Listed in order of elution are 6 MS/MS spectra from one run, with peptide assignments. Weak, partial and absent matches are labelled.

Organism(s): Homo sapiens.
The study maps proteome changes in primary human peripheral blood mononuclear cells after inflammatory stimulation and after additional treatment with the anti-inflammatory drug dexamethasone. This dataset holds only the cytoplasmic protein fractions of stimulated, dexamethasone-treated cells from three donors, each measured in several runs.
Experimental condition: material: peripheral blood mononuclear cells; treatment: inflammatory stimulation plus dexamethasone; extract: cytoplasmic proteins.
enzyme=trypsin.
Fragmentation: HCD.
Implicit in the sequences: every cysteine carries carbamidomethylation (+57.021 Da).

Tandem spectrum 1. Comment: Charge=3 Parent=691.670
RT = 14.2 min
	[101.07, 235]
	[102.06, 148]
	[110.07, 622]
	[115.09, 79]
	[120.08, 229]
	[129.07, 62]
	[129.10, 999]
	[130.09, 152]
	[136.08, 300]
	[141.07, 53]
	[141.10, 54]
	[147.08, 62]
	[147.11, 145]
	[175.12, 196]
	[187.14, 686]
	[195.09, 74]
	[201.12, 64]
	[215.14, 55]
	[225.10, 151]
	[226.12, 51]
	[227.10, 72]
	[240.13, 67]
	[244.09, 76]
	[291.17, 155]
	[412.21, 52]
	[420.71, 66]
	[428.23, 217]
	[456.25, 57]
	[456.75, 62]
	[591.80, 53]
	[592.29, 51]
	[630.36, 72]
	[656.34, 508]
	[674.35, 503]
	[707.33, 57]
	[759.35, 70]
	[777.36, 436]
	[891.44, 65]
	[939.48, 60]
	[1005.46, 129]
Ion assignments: 147.11 [y1 +K], 291.17 [y3 +SG], 428.23 [y4 +H], 777.36 [y7 +SFD], 1005.46 [y9 +DI], 215.14 [b2 +TL], 420.71 [b8^2], 939.48 [b9 +V], 591.80 [b11^2 +QD], 891.44 [b16^2], 129.10 [y1-H2O], 130.09 [y1-NH3], 759.35 [y7-H2O], 187.14 [a2], 195.09 [internal-GH], 201.12 [internal-IS], 225.10 [internal-HS], 244.09 [internal-QD], 456.25 [internal-VQDI], 101.07 [immonium Q], 110.07 [immonium H], 120.08 [immonium F]
Leading candidate: TLKGHTDSVQDISFDHSGK as its M+1 isotope 0.55; alternatively TLKGHTDSVQ[+0.9840]DISFDHSGK 0.35
A deamidated peptide is hard to tell from a heavier isotope of the unmodified one.

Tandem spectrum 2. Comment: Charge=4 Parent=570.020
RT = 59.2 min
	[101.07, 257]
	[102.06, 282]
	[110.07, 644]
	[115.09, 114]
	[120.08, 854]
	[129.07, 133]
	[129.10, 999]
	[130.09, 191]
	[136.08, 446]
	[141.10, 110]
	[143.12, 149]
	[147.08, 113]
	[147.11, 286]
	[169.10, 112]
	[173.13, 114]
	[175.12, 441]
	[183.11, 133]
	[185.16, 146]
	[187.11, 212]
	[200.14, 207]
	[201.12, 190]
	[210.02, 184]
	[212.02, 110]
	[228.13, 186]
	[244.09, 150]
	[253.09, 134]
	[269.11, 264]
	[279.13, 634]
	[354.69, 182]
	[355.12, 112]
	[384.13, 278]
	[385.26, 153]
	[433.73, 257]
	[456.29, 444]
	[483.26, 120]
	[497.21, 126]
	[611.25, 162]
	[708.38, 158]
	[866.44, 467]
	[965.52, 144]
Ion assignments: 175.12 [y1 +R], 385.26 [y3 +PI], 456.29 [y4 +A], 708.38 [y6 +HD], 354.69 [y6^2], 866.44 [y8 +GT], 433.73 [y8^2], 965.52 [y9 +V], 483.26 [y9^2], 269.11 [b2 +MH], 384.13 [b3 +D], 497.21 [b4 +L], 611.25 [b5 +N], 101.07 [immonium Q], 102.06 [immonium E], 110.07 [immonium H]
Leading candidate: MHDLNTDQEN[+0.9840]LVGTHDAPIR 0.55; alternatively MHDLNTDQ[+0.9840]ENLVGTHDAPIR 0.30; alternatively MHDLN[+0.9840]TDQENLVGTHDAPIR 0.10
Same sequence; the site is what is uncertain.

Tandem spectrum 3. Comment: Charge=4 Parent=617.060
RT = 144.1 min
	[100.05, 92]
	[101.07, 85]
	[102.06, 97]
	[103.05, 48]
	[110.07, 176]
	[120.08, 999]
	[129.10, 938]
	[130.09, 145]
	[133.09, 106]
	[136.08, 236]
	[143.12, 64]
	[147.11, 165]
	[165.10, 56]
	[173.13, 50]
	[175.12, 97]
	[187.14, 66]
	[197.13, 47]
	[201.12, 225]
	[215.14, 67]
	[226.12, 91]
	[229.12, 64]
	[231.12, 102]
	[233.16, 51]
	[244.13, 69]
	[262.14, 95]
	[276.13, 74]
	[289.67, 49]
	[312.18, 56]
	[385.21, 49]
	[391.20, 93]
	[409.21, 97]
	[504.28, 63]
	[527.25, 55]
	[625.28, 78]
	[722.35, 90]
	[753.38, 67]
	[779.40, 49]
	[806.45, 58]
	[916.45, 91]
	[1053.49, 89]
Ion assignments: 147.11 [y1 +K], 262.14 [y2 +D], 409.21 [y3 +F], 625.28 [y5 +TD], 753.38 [y6 +K], 916.45 [y7 +Y], 1053.49 [y8 +H], 527.25 [y8^2], 722.35 [y11^2 +FDK], 391.20 [b3 +FKD], 504.28 [b4 +I], 779.40 [b6 +FQ], 129.10 [y1-H2O], 130.09 [y1-NH3], 244.13 [y2-H2O], 201.12 [internal-DI-CO], 229.12 [internal-DI], 276.13 [internal-FQ], 101.07 [immonium Q], 102.06 [immonium E], 110.07 [immonium H], 120.08 [immonium F], 136.08 [immonium Y]
Leading candidate: FKDIFQEIFDKHYKTDFDK as its M+1 isotope 0.90

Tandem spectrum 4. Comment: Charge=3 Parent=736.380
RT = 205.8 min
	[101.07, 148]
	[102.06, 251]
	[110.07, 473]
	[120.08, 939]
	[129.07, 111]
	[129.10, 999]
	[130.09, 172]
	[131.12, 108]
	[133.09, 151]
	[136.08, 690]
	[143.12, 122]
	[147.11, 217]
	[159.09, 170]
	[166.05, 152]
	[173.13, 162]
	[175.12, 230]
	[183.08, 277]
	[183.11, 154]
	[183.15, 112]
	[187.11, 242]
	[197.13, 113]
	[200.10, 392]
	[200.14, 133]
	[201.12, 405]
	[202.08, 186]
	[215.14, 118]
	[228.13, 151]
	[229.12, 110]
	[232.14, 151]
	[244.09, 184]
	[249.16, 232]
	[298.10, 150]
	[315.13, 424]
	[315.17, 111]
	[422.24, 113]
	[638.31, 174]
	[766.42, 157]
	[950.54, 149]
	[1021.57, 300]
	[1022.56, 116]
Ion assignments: 147.11 [y1 +K], 422.24 [y3 +FQ], 638.31 [y5 +SE], 766.42 [y6 +K], 950.54 [y8 +AL], 1021.57 [y9 +A], 200.10 [b2 +AQ], 315.13 [b3 +D], 129.10 [y1-H2O], 130.09 [y1-NH3], 183.08 [b2-NH3], 298.10 [b3-NH3], 315.17 [internal-LSN], 101.07 [immonium Q], 102.06 [immonium E], 120.08 [immonium F]
Leading candidate: AQDLSNLEN[+0.9840]TVAALKSEFQK 0.45; alternatively AQDLSN[+0.9840]LENTVAALKSEFQK 0.35; alternatively AQDLSNLENTVAALKSEFQK as its M+1 isotope 0.10

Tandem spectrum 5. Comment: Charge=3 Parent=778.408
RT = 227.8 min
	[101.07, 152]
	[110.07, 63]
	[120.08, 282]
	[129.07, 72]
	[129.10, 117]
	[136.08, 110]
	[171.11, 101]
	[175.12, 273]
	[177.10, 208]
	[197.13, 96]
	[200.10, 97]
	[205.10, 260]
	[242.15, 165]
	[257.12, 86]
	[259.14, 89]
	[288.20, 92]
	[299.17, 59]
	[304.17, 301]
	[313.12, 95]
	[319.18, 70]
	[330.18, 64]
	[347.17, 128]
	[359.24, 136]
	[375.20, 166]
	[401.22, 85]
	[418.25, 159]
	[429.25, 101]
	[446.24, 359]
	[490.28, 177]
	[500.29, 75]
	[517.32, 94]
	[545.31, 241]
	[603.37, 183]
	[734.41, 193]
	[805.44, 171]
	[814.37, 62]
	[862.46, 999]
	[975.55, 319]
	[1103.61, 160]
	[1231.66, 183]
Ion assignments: 175.12 [y1 +R], 288.20 [y2 +I], 359.24 [y3 +A], 490.28 [y4 +M], 603.37 [y5 +L], 734.41 [y6 +M], 805.44 [y7 +A], 862.46 [y8 +G], 975.55 [y9 +I], 1103.61 [y10 +Q], 1231.66 [y12 +GA], 205.10 [b2 +GF], 304.17 [b3 +V], 375.20 [b4 +A], 446.24 [b5 +A], 545.31 [b6 +V], 177.10 [a2], 418.25 [a5], 517.32 [a6], 129.07 [internal-GA], 171.11 [internal-VA], 200.10 [internal-AQ], 242.15 [internal-QI], 257.12 [internal-AQG], 299.17 [internal-QIG], 429.25 [internal-LMAI], 101.07 [immonium Q], 120.08 [immonium F]
Leading candidate: GFVAAVVN[+0.9840]GSAQGAQIGAMLMAIR 0.90; alternatively GFVAAVVNGSAQ[+0.9840]GAQIGAMLMAIR 0.10
Same sequence; the site is what is uncertain.

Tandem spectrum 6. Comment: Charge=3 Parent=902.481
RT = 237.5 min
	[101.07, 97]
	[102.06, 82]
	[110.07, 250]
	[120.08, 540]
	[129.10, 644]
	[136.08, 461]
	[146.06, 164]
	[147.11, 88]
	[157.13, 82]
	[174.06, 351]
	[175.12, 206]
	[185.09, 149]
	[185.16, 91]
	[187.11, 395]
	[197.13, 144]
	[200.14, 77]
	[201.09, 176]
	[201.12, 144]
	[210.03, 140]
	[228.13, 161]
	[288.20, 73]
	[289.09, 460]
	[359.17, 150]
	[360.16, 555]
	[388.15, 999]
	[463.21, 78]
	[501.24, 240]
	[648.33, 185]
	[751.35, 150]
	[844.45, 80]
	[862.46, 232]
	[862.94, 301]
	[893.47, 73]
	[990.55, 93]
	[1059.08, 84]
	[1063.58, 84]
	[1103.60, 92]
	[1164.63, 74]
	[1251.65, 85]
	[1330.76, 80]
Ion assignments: 147.11 [y1 +K], 463.21 [y4 +DNS], 648.33 [y6 +GK], 862.46 [y8 +TL], 990.55 [y9 +K], 1330.76 [y12 +NLL], 174.06 [b1 +[+42.0106]-M], 289.09 [b2 +D], 388.15 [b3 +V], 501.24 [b4 +L], 129.10 [y1-H2O], 844.45 [y8-H2O], 146.06 [a1], 360.16 [a3], 200.14 [internal-LN-CO], 201.09 [internal-AE], 228.13 [internal-LN], 102.06 [immonium E], 120.08 [immonium F]
Leading candidate: [+42.0106]-MDVLAEANGTFALNLLKTLGKDNSK 0.90